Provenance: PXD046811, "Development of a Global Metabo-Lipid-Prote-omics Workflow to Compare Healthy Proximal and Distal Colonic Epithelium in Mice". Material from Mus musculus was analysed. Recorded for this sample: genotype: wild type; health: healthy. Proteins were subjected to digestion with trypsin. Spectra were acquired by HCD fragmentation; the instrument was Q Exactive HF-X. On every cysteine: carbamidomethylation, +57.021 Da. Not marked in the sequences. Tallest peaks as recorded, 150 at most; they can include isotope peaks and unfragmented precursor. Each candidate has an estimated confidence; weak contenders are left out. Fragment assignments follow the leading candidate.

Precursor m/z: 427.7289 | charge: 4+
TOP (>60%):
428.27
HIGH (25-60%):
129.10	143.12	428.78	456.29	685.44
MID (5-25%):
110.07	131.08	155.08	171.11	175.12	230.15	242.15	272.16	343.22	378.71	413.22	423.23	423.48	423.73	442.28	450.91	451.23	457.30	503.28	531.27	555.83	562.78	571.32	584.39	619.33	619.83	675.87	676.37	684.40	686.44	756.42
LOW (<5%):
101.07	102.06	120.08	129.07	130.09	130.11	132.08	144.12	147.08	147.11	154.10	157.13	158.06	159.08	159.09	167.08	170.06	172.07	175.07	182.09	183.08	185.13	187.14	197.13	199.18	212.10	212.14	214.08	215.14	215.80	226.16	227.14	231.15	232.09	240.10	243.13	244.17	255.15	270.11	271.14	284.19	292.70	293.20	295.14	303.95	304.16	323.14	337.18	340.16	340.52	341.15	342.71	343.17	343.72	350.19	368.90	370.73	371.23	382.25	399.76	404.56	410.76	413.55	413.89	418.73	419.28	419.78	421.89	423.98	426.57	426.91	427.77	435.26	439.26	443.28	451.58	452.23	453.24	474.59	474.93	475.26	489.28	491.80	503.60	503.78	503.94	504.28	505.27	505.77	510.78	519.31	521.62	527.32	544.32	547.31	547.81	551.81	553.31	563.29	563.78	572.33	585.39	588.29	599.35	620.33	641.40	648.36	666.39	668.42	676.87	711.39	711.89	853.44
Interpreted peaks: y1 at 175.12 | y2 at 304.16 | y3 at 451.23 | y4 at 588.29 | y5^2+ at 343.17 | y7 at 853.44 | y8^2+ at 505.27 | y8^3+ at 337.18 | y9^2+ at 562.78 | y10^2+ at 619.33 | y10^3+ at 413.22 | y11^2+ at 675.87 | y11^3+ at 450.91 | y12^2+ at 711.39 | y12^3+ at 474.59 | y13^3+ at 503.60 | b2-H2O at 182.09 | b2-NH3 at 183.08 | b3-NH3 at 270.11 | b4-H2O at 340.16 | b4-NH3 at 341.15 | b5-H2O at 453.24 | b10-H2O^2+ at 503.28 | b11-H2O^2+ at 551.81 | a1 at 101.07 | p-H2O^4+ at 423.23 | p-NH3^4+ at 423.48 | internal SAL at 272.16 | imm. E at 102.06 | imm. H at 110.07 | imm. F at 120.08 | y10^3+ 13C at 413.55 | y10^3+ 13C2 at 413.89 | p-NH3^4+ 13C at 423.73 | p-NH3^4+ 13C2 at 423.98 | y12^3+ 13C at 474.93 | y12^3+ 13C2 at 475.26 | b10-H2O^2+ 13C at 503.78 | y13^3+ 13C at 503.94 | b10-H2O^2+ 13C2 at 504.28 | y8^2+ 13C at 505.77 | y9^2+ 13C at 563.29 | y9^2+ 13C2 at 563.78 | y10^2+ 13C at 619.83 | y10^2+ 13C2 at 620.33 | y11^2+ 13C at 676.37 | y11^2+ 13C2 at 676.87 | y12^2+ 13C at 711.89
Top hit: QASALIDRPAPHFER - 0.99
Formula: C75H118N24O22; Calculated monoisotopic mass: 1706.8853 Da; Explained intensity: 27%; Cleavages seen: 12 of 14; Measured neutral mass: 1706.886 Da